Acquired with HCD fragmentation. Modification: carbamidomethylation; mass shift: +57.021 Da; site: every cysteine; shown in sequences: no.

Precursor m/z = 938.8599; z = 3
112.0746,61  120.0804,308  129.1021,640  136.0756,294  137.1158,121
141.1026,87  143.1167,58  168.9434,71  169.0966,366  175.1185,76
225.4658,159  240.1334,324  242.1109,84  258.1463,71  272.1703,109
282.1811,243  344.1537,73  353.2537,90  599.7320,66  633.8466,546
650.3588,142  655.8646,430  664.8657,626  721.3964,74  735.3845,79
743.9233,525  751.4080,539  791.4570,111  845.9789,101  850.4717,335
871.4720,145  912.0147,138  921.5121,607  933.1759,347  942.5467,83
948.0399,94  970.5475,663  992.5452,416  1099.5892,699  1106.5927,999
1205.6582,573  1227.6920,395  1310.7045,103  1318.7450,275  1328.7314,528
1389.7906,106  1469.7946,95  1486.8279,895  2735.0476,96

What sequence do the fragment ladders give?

Precursor m/z = 938.8599, charge = 3+, neutral mass = 2813.558 Da.

The y series goes from the C-terminus, and its starting value is water plus a proton (19.018):
y1 175.1185: +156.1007 = R
y2 272.1703: +97.0518 = P
y(n) 650.3588: +378.1885 = a stretch that the mass alone does not identify
y(n) 751.4080: +101.0492 = T
y(n) 850.4717: +99.0637 = V
y(n) 921.5121: +71.0404 = A
y(n) 992.5452: +71.0331 = A
y(n) 1106.5927: +114.0475 = N
y(n) 1205.6582: +99.0655 = V
y(n) 1318.7450: +113.0868 = L/I
y(n) 1389.7906: +71.0456 = A
y(n) 1486.8279: +97.0373 = P
Final y -> MH+: 1327.74 = a stretch that the mass alone does not identify

With a proton (1.007) as the starting point, the b ladder from the N-terminus reads:
b(n) 242.1109: +241.1036 = a stretch that the mass alone does not identify
b(n) 871.4720: +629.3611 = a stretch that the mass alone does not identify
b(n) 970.5475: +99.0755 = V
b(n) 1099.5892: +129.0417 = E
b(n) 1227.6920: +128.1028 = K
b(n) 1328.7314: +101.0394 = T

Putting the steps together: (241.1036 Da)(629.3611 Da)VEKTPALVNAAVT(378.1885 Da)PR. This is not a full sequence. Read L as L or I.

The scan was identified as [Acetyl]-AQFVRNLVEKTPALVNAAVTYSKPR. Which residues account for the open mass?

[Acetyl]-AQ weighs 241.106, for the gap of 241.1036.
FVRNL weighs 629.365, for the gap of 629.3611.
YSK weighs 378.190, for the gap of 378.1885.
The peptide's calculated mass is 2813.555 Da.

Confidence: 99%
Assignments:
* 120.0804 = Imm-F
* 136.0756 = Imm-Y
* 141.1026 = int PA-CO
* 169.0966 = int PA
* 175.1185 = y1
* 240.1334 = int EK-H2O
* 242.1109 = b2
* 258.1463 = int EK
* 272.1703 = y2
* 282.1811 = int PAL
* 650.3588 = y5
* 655.8646 = b11-H2O^2
* 664.8657 = b11^2
* 743.9233 = y14^2
* 751.4080 = y6
* 845.9789 = b15-H2O^2
* 850.4717 = y7
* 871.4720 = b7
* 912.0147 = b16^2
* 921.5121 = y8
* 933.1759 = precursor-NH3^3
* 942.5467 = a8
* 970.5475 = b8
* 992.5452 = y9
* 1099.5892 = b9
* 1106.5927 = y10
* 1205.6582 = y11
* 1227.6920 = b10
* 1310.7045 = b11-H2O
* 1318.7450 = y12
* 1328.7314 = b11
* 1389.7906 = y13
* 1469.7946 = y14-NH3
* 1486.8279 = y14